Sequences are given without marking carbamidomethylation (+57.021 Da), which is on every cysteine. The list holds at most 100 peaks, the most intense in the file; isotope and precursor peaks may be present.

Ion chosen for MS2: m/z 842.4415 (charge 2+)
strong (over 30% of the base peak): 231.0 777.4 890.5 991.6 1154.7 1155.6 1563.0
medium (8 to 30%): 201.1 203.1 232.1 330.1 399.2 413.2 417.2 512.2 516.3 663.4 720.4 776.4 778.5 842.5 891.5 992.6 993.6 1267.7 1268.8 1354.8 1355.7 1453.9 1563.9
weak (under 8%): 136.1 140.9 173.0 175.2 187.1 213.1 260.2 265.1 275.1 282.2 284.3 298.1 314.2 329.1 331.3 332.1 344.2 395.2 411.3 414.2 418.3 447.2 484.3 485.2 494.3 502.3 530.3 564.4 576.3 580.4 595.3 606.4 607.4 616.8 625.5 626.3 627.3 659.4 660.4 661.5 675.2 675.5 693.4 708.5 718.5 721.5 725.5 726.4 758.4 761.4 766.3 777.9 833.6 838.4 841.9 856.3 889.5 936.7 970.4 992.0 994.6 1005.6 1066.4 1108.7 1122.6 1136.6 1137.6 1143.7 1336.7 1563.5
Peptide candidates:
* TEVSLYTLGGFGQVGR - 0.99
Precursor error: +3.4 ppm
Cleavages seen: 13 of 15
Protein match: Transcription termination factor FttA (fttA, A9A2U6)
Protein positions: 187-202
Organism: Nitrosopumilus maritimus
Precursor neutral mass: 1682.868 Da
Residues the ladder does not order: T1-E2, G12-Q13
Interpreted peaks: 175.2 = y(1); 232.1 = y(2); 331.3 = y(3); 516.3 = y(5); 663.4 = y(6); 720.4 = y(7); 777.4 = y(8); 890.5 = y(9); 991.6 = y(10); 1154.7 = y(11); 1267.7 = y(12); 1354.8 = y(13); 1453.9 = y(14); 231.0 = b(2); 330.1 = b(3); 417.2 = b(4); 530.3 = b(5); 693.4 = b(6); 314.2 = y(3)-NH3; 1136.6 = y(11)-H2O; 213.1 = b(2)-H2O; 399.2 = b(4)-H2O; 512.2 = b(5)-H2O; 776.4 = b(7)-H2O; 889.5 = b(8)-H2O; 203.1 = a(2); 502.3 = a(5); 833.6 = parent-H2O++; 136.1 = Y immonium; 418.3 = b(4) isotope; 721.5 = y(7) isotope; 891.5 = y(9) isotope; 1155.6 = y(11) isotope; 1268.8 = y(12) isotope; 1355.7 = y(13) isotope

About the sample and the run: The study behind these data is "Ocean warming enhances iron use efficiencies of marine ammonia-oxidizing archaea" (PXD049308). Taxonomy: Nitrosopumilus maritimus SCM1. Sample conditions: strain: SCM1; material: whole cells; medium: trace metal clean medium with 1 mM ammonia. Digestion was done with trypsin. What were the spectra measured on? Orbitrap Fusion. Fragment tolerance: 0.5 m/z.